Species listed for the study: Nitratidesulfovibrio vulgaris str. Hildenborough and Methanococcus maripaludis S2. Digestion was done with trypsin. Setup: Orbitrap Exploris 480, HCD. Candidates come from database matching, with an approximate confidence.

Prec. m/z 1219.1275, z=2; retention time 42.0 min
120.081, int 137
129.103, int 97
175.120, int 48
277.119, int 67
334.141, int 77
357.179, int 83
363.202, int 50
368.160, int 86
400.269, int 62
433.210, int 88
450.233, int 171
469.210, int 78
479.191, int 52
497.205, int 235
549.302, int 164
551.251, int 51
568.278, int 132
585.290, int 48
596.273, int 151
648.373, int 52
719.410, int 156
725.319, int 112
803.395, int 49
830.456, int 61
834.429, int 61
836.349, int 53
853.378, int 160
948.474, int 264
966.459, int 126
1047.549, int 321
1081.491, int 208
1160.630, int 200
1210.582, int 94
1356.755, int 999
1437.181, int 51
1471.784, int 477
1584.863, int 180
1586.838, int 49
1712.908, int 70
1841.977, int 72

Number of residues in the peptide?
22 amino acid residues.

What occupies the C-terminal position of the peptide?
R (arginine).

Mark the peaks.
  175.120 y1 +R
  363.202 y3 +ST
  450.233 y4 +S
  549.302 y5 +V
  648.373 y6 +V
  719.410 y7 +A
  834.429 y8 +D
  948.474 y9 +N
  1047.549 y10 +V
  1160.630 y11 +I
  1356.755 y13 +PV
  1471.784 y14 +D
  1584.863 y15 +L
  1712.908 y16 +Q
  1841.977 y17 +E
  368.160 b3 +YGF
  497.205 b4 +E
  596.273 b5 +V
  725.319 b6 +E
  853.378 b7 +Q
  966.459 b8 +L
  1081.491 b9 +D
  433.210 y4-NH3
  479.191 b4-H2O
  836.349 b7-NH3
  469.210 a4
  568.278 a5
  277.119 internal FE
  334.141 internal GFE
  357.179 internal VEQ
  120.081 F immonium

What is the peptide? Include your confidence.
1. YGFEVEQLDPVIVNDAVVSSTR - secure, 99%

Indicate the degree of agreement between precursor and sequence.
Theoretical m/z 1219.1159; mass error +9.5 ppm.

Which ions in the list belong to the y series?
y1, y3, y4, y5, y6, y7, y8, y9, y10, y11, y13, y14, y15, y16 and y17.

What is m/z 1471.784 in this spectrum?
m/z 1471.784, ion y14, the last 14 residues (DPVIVNDAVVSSTR), charge 1+.